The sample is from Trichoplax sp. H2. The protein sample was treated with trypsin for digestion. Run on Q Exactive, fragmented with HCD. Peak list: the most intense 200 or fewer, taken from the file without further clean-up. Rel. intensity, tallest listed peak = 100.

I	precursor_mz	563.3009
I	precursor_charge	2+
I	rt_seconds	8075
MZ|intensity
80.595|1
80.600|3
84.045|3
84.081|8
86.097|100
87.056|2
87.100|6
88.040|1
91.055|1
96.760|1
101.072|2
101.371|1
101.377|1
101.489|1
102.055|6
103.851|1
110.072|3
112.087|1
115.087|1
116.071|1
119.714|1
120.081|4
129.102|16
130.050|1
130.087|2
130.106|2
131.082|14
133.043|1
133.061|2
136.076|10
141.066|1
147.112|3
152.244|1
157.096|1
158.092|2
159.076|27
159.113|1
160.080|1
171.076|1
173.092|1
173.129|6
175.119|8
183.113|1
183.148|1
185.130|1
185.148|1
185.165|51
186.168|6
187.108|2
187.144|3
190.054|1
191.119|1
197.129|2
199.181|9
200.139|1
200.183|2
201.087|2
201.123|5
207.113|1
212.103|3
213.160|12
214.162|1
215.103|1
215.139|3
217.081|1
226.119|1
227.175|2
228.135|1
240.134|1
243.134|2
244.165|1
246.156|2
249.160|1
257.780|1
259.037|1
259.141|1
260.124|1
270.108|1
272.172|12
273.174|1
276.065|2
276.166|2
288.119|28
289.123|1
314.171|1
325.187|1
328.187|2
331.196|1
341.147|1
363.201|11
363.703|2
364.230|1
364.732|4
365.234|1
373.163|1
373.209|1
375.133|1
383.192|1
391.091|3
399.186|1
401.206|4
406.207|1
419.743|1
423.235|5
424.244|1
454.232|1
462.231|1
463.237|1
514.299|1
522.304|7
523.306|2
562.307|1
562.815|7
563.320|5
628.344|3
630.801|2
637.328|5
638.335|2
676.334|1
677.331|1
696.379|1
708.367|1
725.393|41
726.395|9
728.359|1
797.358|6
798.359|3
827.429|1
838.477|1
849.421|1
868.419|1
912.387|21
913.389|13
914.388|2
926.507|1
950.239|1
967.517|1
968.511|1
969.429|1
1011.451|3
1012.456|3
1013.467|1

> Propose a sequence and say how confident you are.
  SAELPNIEPR, probability 99%

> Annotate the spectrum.
84.045 = immonium E-18, 86.097 = immonium L/I, 87.056 = immonium N, 87.100 = immonium L/I M+1, 102.055 = immonium E, 112.087 = immonium R-17, 131.082 = a_2, 141.066 = b_2-18, 158.092 = y_1-17, 159.076 = b_2, 160.080 = b_2 M+1, 173.092 = int(AE-28), 175.119 = y_1, 200.139 = int(NI-28), 201.087 = int(AE), 212.103 = int(PN), 215.139 = int(EL-28), 228.135 = int(NI), 243.134 = int(EL), 260.124 = a_3, 270.108 = b_3-18, 272.172 = y_2, 273.174 = y_2 M+1, 288.119 = b_3, 289.123 = b_3 M+1, 314.171 = int(AEL), 325.187 = int(LPN), 363.201 = y_6^2+, 363.703 = y_6^2+ M+1, 373.209 = a_4, 383.192 = b_4-18, 401.206 = b_4, 419.743 = y_7^2+, 454.232 = int(ELPN), 514.299 = y_4, 628.344 = y_5, 838.477 = y_7, 967.517 = y_8
Probable second peptide in the scan: IVDC[Carbamidomethyl]DVFTR, charge 2, m/z 562.77; its peaks: 213.160 = b_2, 276.166 = y_2, 328.187 = b_3, 423.235 = y_3, 522.304 = y_4, 637.328 = y_5, 797.358 = y_6, 912.387 = y_7, 1011.451 = y_8